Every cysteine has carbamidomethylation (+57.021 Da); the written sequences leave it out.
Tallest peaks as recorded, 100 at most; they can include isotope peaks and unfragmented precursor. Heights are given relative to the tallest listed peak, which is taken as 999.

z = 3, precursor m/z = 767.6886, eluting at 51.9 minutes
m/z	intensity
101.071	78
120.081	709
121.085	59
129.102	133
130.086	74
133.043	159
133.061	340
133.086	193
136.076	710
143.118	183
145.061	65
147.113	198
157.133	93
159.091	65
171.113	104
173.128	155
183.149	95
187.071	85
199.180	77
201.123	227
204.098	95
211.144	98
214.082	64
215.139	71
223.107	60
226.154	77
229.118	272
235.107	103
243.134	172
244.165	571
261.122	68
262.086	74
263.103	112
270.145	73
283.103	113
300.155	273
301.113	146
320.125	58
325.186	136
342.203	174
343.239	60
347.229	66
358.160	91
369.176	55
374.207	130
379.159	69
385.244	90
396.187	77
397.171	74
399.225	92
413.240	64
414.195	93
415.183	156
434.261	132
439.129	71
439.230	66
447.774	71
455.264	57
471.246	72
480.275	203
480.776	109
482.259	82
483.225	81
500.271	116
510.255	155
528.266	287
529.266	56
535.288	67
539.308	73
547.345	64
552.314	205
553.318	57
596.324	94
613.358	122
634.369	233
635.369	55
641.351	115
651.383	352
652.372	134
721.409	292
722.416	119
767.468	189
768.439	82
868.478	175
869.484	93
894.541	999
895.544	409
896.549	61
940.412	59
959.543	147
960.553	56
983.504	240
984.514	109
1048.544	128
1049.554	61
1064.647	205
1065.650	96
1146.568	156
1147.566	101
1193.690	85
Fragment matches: 147.113 y1+ +K; 347.229 y3+ +TV; 434.261 y4+ +S; 547.345 y5+ +L; 721.409 y7+ +SS; 868.478 y8+ +F; 983.504 y9+ +D; 1146.568 y10+ +Y; 145.061 b2+ +GS; 129.102 y1-H2O+; 130.086 y1-NH3+; 214.082 b3-H2O+; 301.113 b4-H2O+; 414.195 b5-H2O+; 204.098 a3+; 439.129 int. CYD; 120.081 immonium F; 133.043 immonium C(cam); 136.076 immonium Y; 121.085 immonium F isotope; 722.416 y7+ isotope; 869.484 y8+ isotope; 984.514 y9+ isotope; 1147.566 y10+ isotope
Ranked matches:
#1 GSSSISLFDTCYDFSSLSTVK, probability 99%
Mods: only the fixed ones
Calculated monoisotopic mass: 2300.0518 Da
Mass error: -3.4 ppm
Matched intensity: 28%
Bonds covered: 9 of 20

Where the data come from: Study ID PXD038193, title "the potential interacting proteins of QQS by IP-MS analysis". The sample was sourced from Arabidopsis thaliana. The sample: material: anthers; time: flower stage 12-15; genotype: wild type; extract: anti-FLAG immunoprecipitation. Proteins were digested with trypsin. The fragmentation method was HCD, and the measurements were made on LTQ.